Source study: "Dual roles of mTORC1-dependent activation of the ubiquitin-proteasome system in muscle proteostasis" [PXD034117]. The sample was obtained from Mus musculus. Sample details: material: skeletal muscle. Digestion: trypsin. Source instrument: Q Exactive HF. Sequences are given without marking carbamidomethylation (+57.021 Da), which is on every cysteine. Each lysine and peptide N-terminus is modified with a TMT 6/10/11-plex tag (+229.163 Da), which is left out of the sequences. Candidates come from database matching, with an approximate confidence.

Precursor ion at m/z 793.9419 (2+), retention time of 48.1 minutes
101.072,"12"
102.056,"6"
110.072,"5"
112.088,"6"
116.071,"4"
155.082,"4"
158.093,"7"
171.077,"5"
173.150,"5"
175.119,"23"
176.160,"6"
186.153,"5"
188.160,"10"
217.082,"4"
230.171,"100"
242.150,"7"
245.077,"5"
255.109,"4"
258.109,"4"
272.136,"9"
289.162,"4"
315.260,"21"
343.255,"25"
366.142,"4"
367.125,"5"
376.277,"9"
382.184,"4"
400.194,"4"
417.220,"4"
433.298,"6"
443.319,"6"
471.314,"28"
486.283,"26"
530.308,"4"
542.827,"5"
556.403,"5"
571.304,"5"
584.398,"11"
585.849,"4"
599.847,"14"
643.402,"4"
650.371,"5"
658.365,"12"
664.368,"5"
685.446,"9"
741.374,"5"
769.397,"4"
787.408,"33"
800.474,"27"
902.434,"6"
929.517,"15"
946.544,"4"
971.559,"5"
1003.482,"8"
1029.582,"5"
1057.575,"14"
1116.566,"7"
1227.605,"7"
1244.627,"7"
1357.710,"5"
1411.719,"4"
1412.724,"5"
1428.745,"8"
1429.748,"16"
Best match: LQLTDEQLQNR
P(correct): 0.99
PTMs: only the fixed ones
Elemental formula: C64[13C]4H116N19[15N]O23
Monoisotopic mass: 1585.8627 Da
Precursor mass error: +4.1 ppm
Backbone bonds with an ion: 10 of 10
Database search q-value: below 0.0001
Taxon: Mus musculus
Stretches of unproven order: none
Fragment ions: 175.119 [y1]; 289.162 [y2]; 417.220 [y3]; 530.308 [y4]; 658.365 [y5]; 787.408 [y6]; 902.434 [y7]; 1003.482 [y8]; 1116.566 [y9]; 1244.627 [y10]; 343.255 [b1]; 471.314 [b2]; 584.398 [b3]; 685.446 [b4]; 800.474 [b5]; 929.517 [b6]; 1057.575 [b7]; 158.093 [y1-NH3]; 272.136 [y2-NH3]; 400.194 [y3-NH3]; 769.397 [y6-H2O]; 1227.605 [y10-NH3]; 315.260 [a1]; 443.319 [a2]; 556.403 [a3]; 1029.582 [a7]; 217.082 [int(TD)]; 242.150 [int(QL)]; 245.077 [int(DE)]; 258.109 [int(EQ)]; 101.072 [Imm-Q]; 102.056 [Imm-E]; 112.088 [Imm-R-NH3]; 230.171 [whole tag]